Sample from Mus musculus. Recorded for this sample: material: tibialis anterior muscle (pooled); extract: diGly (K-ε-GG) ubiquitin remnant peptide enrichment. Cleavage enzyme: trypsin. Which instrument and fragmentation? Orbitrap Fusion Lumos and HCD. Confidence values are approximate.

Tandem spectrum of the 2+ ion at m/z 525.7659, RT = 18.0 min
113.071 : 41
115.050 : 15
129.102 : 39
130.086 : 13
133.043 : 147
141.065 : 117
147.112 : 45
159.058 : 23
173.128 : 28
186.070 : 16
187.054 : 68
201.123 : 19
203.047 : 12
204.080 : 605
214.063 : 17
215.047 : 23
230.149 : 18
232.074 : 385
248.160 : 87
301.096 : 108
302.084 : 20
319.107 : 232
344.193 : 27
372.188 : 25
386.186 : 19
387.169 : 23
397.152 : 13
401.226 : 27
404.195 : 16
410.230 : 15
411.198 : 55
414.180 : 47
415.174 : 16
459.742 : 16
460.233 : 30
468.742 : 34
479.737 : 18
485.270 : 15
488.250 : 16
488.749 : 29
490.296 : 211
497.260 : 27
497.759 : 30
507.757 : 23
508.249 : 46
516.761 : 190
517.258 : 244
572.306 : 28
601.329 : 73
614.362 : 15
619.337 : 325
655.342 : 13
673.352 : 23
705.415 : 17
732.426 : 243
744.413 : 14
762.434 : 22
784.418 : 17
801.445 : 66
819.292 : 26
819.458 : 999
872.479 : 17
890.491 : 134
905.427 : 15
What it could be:
#1 C[+57.0215]ASLEK[+114.0429]TK - 0.99
PTMs: carbamidomethylation on C1 and a diglycine remnant of ubiquitin on K6; Theoretical neutral mass: 1049.5175 Da; Backbone bonds with an ion: 7 of 7; Neutral mass: 1049.517 Da
Fragment annotation:
* 129.102 = y1-H2O
* 130.086 = y1-NH3
* 133.043 = a1
* 147.112 = y1
* 173.128 = internal SL-CO
* 201.123 = internal SL
* 204.080 = a2
* 214.063 = b2-H2O
* 230.149 = y2-H2O
* 232.074 = b2
* 248.160 = y2
* 301.096 = b3-H2O
* 319.107 = b3
* 344.193 = internal K[+114.0429]T
* 372.188 = internal EK[+114.0429]
* 401.226 = y6-H2O²⁺
* 410.230 = y6²⁺
* 414.180 = b4-H2O
* 485.270 = internal LEK[+114.0429]
* 490.296 = y3
* 516.761 = p-H2O²⁺
* 517.258 = p-H2O²⁺ isotope
* 572.306 = internal SLEK[+114.0429]
* 601.329 = y4-H2O
* 619.337 = y4
* 732.426 = y5
* 801.445 = y6-H2O
* 819.458 = y6
* 872.479 = y7-H2O
* 890.491 = y7